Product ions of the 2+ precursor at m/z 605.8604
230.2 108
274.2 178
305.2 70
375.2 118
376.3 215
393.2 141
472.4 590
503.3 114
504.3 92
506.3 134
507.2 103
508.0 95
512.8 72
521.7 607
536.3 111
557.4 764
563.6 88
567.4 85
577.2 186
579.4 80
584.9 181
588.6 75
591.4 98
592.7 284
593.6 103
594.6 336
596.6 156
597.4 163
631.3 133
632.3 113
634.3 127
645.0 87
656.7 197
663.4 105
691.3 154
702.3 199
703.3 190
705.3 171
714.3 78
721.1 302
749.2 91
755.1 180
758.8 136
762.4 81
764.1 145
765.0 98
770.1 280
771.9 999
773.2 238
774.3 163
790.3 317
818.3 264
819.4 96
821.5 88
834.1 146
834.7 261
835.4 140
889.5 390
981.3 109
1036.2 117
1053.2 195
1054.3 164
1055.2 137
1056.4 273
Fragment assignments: 889.5: b6+; 790.3: b5+; 818.3: y7+; 577.2: y5+; 705.3: y6+; 691.3: b4+; 393.2: b1+; 506.3: b2+; 634.3: b3+; 819.4: y7+ isotope; 305.2: y2-NH3+
Peptide candidates:
  (tmt)-YLQGVVFR	99%
Monoisotopic mass: 1209.7073 Da
Precursor error: -0.9 ppm
Intensity explained: 17%
Cleavages seen: 6 of 7
Taxon: Homo sapiens
Observed mass: 1209.706 Da
Order not fixed by the main ion series: F7-R8

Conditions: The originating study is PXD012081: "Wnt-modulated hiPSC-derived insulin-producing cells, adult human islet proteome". Taxonomy: Homo sapiens. Sample details: run type: fraction series; material: hiPSC-derived pancreatic endocrine cells and adult pancreatic islets (mixed in TMT pool); extract: basic pH reversed-phase peptide fraction. Digestion enzyme: trypsin. Spectra were acquired by CID fragmentation; the instrument was Orbitrap Fusion. Fragments were measured at unit resolution, so match them within 0.5 m/z.